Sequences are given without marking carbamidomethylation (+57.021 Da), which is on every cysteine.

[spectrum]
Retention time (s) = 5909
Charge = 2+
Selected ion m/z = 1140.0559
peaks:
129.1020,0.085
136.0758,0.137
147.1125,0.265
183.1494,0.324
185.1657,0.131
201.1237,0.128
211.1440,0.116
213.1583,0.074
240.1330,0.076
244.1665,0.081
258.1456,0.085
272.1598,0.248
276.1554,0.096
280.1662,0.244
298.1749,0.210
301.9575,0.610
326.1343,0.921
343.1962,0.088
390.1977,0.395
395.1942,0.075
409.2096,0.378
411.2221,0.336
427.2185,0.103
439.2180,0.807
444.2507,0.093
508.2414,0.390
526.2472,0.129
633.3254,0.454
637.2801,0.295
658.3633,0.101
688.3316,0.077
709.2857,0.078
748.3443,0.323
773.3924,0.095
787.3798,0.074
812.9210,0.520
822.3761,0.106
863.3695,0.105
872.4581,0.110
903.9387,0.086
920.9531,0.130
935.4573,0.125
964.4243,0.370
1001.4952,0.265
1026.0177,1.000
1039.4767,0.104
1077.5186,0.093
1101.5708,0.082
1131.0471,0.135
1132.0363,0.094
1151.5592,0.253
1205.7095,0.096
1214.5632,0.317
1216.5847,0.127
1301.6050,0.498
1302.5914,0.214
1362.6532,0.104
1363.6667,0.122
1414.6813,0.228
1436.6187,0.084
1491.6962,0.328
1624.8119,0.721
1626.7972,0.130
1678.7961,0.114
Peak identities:
y1: 147.11
y2: 276.16
y3: 390.20
y6: 633.33
y7: 748.34
y8: 863.37
y9: 964.42
y10: 1077.52
y11: 1214.56
y12: 1301.61
y13: 1414.68
y15: 1624.81
y15^2: 812.92
y17^2: 920.95
y19^2: 1026.02
b3: 326.13
b4: 439.22
b5: 526.25
y1-H2O: 129.10
y2-H2O: 258.15
b5-H2O: 508.24
b6-H2O: 637.28
a4: 411.22
precursor-H2O^2: 1131.05
int. PI-CO: 183.15
int. IS: 201.12
int. PI: 211.14
int. PIS-H2O: 280.17
int. PIS: 298.17
int. PISE: 427.22
Leading candidate: (+42.01)-ADPISEPLLSHLTDDSGVNEK, near certain
Precursor mass error: +0.3 ppm
Matched intensity: 66%
Bond coverage: 16 of 20
From protein: Organic cation/carnitine transporter 6 (OCT6, Q9SA36)
Species: Arabidopsis thaliana
Observed mass: 2278.097 Da

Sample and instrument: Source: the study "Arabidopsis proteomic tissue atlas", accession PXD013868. Derived from Arabidopsis thaliana. Experimental condition: strain: Columbia-0; genotype: wild type. The protein sample was treated with trypsin for digestion. The peptide ions were fragmented by HCD; the mass spectrometer was Q Exactive HF.